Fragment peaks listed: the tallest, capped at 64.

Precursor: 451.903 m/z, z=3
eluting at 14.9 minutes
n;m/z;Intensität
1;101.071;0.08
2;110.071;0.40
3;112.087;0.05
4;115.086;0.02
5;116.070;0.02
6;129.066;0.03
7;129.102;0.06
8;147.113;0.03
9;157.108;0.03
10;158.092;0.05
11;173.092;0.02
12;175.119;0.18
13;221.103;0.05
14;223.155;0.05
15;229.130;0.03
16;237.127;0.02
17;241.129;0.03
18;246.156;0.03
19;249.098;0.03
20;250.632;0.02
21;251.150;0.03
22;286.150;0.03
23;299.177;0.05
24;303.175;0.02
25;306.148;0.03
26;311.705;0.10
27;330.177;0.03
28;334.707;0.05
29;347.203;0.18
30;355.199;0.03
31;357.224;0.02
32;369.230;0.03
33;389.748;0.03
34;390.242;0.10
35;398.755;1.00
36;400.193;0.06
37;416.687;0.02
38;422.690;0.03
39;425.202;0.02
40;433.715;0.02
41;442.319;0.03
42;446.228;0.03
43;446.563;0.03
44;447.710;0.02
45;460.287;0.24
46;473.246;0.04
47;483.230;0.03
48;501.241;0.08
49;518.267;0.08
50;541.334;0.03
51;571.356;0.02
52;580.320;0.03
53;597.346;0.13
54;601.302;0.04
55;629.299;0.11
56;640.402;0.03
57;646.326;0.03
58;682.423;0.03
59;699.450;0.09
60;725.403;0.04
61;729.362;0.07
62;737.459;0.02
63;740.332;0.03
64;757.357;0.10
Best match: RENTQQHITAR
Conf.: 0.99
Also possible: none in contention
Elemental formula: C54H92N22O19; Cleavages seen: 9 of 10; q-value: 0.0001; Protein's organism: Homo sapiens; Neutral mass: 1352.687 Da; Residues whose order the peaks leave open: R1-E2
Annotated peaks:
m/z 175.119: y1
m/z 246.156: y2
m/z 347.203: y3
m/z 460.287: y4
m/z 597.346: y5
m/z 299.177: y5 2+
m/z 725.403: y6
m/z 286.150: b2
m/z 400.193: b3
m/z 501.241: b4
m/z 629.299: b5
m/z 757.357: b6
m/z 447.710: b7 2+
m/z 157.108: y1-H2O
m/z 158.092: y1-NH3
m/z 229.130: y2-NH3
m/z 330.177: y3-NH3
m/z 580.320: y5-NH3
m/z 483.230: b4-H2O
m/z 306.148: b5-H2O 2+
m/z 740.332: b6-NH3
m/z 473.246: a4
m/z 601.302: a5
m/z 729.362: a6
m/z 446.228: parent-NH3 3+
m/z 173.092: internal-TA
m/z 223.155: internal-HI-CO
m/z 251.150: internal-HI
m/z 101.071: imm(Q)
m/z 110.071: imm(H)
m/z 112.087: imm(R-NH3)
m/z 446.563: parent-NH3 3+ 13C

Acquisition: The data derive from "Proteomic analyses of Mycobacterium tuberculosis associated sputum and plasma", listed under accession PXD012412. The study's record names Mycobacterium tuberculosis and Homo sapiens. Sample conditions: extract: FASP tryptic digest. The proteins were cleaved with trypsin. Data were collected with HCD fragmentation on Q Exactive.